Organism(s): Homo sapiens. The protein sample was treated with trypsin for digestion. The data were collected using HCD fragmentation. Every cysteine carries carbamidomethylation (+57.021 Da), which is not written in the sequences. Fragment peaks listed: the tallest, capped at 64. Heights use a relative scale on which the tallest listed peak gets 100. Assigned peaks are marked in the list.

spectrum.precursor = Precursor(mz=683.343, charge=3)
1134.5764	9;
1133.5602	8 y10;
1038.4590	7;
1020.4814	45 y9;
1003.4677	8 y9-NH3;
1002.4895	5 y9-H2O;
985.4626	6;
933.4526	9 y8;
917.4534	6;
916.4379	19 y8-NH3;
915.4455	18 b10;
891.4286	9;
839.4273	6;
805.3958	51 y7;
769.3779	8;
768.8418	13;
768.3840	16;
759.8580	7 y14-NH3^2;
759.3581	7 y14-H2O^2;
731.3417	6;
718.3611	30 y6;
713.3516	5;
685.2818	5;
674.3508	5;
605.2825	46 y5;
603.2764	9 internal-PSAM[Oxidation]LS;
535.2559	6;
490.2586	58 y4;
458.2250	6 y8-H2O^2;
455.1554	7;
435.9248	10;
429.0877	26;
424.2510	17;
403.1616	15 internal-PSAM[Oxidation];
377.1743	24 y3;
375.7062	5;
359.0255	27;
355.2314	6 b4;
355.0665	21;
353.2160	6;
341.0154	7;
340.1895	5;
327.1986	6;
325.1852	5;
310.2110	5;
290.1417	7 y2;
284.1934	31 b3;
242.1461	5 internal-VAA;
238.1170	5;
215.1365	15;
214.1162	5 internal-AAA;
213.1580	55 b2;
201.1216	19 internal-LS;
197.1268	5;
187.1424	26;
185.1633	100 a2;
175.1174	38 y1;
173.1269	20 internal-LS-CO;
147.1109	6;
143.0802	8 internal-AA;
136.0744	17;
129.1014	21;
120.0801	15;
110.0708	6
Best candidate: LVAAASPSAM[Oxidation]LSQSLDLSDR (confident)
Molecular formula: C85H146N24O32S
Calculated monoisotopic mass: 2047.0256 Da
Explained intensity: 64%
Cleavages seen: 13 of 19
Protein match: Unconventional myosin-IXb (MYO9B, Q13459)
Residues: 1318-1337
Species: Homo sapiens
Residues whose order the peaks leave open: L1-V2, A5-M10